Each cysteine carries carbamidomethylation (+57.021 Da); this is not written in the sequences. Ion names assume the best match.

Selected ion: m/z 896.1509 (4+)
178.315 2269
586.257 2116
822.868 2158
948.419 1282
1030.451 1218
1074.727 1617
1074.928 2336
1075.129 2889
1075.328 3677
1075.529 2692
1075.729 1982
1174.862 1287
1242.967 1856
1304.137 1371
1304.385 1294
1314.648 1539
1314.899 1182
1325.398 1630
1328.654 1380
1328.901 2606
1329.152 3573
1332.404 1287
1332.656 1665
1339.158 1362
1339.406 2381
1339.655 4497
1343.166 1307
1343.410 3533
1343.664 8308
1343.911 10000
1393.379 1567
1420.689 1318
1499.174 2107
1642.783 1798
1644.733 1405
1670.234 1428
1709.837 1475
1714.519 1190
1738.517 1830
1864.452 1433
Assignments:
* 1499.17 = z27++
* 586.26 = c4
* 1030.45 = y18-H2O++
* 1304.14 = y23-H2O++
Call: HM(ox)HFDGTDYGTLLSQQM(ox)GMVYALDHDPVENK (very low); HM(ox)HFDGTDYGTLLSQQMGM(ox)VYALDHDPVENK (very low)
Precursor neutral mass: 3580.574 Da

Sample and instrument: Species of origin: Homo sapiens. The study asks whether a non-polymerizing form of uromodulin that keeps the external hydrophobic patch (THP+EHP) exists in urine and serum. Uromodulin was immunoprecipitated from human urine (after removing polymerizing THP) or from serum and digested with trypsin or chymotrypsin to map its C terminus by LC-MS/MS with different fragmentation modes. Experimental condition: method: Orbitrap Fusion Lumos, trypsin digest, EThcD. Digestion: trypsin. Frag. method: EThcD.